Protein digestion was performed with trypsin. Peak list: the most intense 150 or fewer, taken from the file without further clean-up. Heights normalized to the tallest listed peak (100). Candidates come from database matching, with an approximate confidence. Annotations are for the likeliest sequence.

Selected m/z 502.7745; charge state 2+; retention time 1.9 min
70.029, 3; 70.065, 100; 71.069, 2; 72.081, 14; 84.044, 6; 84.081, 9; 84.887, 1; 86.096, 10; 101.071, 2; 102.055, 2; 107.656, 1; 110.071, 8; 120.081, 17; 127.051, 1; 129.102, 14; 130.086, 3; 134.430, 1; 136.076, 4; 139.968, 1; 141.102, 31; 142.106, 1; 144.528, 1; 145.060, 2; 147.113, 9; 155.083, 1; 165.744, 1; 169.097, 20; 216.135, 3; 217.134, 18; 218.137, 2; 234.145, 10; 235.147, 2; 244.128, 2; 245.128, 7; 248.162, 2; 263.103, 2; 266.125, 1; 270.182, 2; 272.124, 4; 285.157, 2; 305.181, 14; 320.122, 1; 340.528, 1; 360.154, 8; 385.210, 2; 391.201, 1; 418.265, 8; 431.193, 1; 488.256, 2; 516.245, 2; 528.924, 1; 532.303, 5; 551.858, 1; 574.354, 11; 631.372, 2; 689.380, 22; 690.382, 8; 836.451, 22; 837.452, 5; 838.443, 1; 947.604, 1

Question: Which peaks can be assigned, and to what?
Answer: 70.065 Imm-P; 71.069 Imm-P 13C; 72.081 Imm-V; 84.081 Imm-K-NH3; 86.096 Imm-L/I; 120.081 Imm-F; 129.102 y1-H2O; 130.086 y1-NH3; 141.102 a2; 142.106 a2 13C; 147.113 y1; 169.097 b2; 216.135 y2-H2O; 217.134 int. PF-CO; 218.137 int. PF-CO 13C; 234.145 y2; 235.147 y2 13C; 245.128 int. PF; 263.103 int. FD; 270.182 int. GVI; 272.124 int. DGV; 305.181 y3; 320.122 int. FDG; 360.154 int. PFD; 385.210 int. DGVI; 418.265 y4; 431.193 b4; 516.245 int. PFDGV; 574.354 y6; 689.380 y7; 690.382 y7 13C; 836.451 y8; 837.452 y8 13C

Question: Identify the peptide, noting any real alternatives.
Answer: APFDGVIASK
Match probability: 99%

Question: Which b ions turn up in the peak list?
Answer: b2 and b4.